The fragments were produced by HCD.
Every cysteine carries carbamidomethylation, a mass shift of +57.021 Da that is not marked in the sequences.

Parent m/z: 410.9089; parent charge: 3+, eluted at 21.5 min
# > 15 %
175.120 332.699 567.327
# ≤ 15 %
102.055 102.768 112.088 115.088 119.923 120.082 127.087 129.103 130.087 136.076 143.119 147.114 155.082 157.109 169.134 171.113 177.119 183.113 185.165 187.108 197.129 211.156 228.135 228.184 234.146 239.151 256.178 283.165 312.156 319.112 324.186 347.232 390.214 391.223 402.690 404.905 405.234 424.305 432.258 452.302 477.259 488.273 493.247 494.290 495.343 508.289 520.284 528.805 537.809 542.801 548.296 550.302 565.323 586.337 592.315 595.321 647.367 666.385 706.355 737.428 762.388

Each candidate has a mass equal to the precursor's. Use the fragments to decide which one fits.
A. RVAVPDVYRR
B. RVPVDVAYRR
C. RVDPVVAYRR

(B)

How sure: near certain
Assignments: [(175.120, "y1"), (494.290, "y3"), (565.323, "y4"), (283.165, "y4²⁺"), (332.699, "y5²⁺"), (390.214, "y6²⁺"), (488.273, "y8²⁺"), (537.809, "y9²⁺"), (256.178, "b2"), (177.119, "b3²⁺"), (452.302, "b4"), (567.327, "b5"), (737.428, "b7"), (528.805, "b9²⁺"), (157.109, "y1-H2O"), (477.259, "y3-NH3"), (548.296, "y4-NH3"), (647.367, "y5-NH3"), (324.186, "y5-NH3²⁺"), (762.388, "y6-NH3"), (239.151, "b2-NH3"), (550.302, "b5-NH3"), (520.284, "b9-NH3²⁺"), (228.184, "a2"), (424.305, "a4"), (404.905, "precursor-H2O³⁺"), (405.234, "precursor-NH3³⁺"), (143.119, "VA-CO internal"), (169.134, "VP-CO internal"), (171.113, "VA internal"), (197.129, "VP internal"), (312.156, "PVD internal"), (112.088, "R-NH3 immonium"), (136.076, "Y immonium")]